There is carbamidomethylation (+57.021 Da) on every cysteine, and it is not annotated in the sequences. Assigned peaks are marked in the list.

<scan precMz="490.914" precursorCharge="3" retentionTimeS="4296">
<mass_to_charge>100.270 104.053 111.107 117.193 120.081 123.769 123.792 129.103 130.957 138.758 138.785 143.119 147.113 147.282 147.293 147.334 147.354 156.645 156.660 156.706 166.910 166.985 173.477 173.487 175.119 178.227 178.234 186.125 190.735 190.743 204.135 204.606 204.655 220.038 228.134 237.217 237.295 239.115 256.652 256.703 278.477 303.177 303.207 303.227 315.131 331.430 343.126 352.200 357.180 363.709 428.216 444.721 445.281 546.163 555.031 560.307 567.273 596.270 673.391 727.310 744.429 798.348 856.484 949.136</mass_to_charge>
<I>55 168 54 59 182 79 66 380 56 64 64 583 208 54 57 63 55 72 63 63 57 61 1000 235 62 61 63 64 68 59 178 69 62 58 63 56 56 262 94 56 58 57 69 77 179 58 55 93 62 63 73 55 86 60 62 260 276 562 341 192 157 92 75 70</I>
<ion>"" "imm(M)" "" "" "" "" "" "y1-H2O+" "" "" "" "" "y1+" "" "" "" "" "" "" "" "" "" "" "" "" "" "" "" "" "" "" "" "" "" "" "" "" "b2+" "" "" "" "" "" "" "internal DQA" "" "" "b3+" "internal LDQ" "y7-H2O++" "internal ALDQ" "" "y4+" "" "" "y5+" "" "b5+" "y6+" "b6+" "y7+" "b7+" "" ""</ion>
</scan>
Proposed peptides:
  THIEDMALDQAVK	99%
Modified residues: none
Elemental formula: C62H103N17O22S
Matched intensity: 38%
From protein: Protein translocase subunit SecD (secD, Q72B20)
Protein positions: 148-160
Species: Nitratidesulfovibrio vulgaris

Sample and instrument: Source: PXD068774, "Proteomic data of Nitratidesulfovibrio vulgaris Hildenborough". The sample was taken from Nitratidesulfovibrio vulgaris str. Hildenborough. Experimental condition: strain: Hildenborough DSM 644; material: whole cell pellet; treatment: no sulfamethoxazole; dose: 0 µM; medium: hydrogen, acetate, sulfate; time: day 31, late stationary phase; extract: tryptic digest of crude extract. Digestion was done with trypsin. Measured on Orbitrap Fusion (HCD).